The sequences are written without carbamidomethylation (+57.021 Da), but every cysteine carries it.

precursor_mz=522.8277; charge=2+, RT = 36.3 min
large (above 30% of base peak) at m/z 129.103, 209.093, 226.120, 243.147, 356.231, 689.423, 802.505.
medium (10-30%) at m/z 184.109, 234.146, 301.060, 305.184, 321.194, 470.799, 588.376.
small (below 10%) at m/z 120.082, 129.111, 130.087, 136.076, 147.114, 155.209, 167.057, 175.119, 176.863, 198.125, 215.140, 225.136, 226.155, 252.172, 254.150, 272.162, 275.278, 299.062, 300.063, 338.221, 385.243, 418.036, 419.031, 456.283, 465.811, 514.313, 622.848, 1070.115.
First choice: NKITGLLASK
Confidence: 99%
Also possible: nothing close
PTMs: none; Calculated mass: 1043.6339 Da; Explained intensity: 70%; Protein match: PHD finger protein 20-like protein 1 (PHF20L1, A8MW92); Organism: Homo sapiens
Peaks accounted for: {"689.42": "y7", "802.51": "y8", "129.10": "y1-18", "226.12": "b2-17", "243.15": "b2", "356.23": "b3", "305.18": "y3", "588.38": "y6", "234.15": "y2", "147.11": "y1", "338.22": "b3-18", "272.16": "int ITG", "514.31": "parent-17^2+", "130.09": "y1-17", "225.14": "b2-18", "254.15": "int ITG-18", "215.14": "int IT"}

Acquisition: Species of origin: Homo sapiens. Fragmentation was carried out by HCD.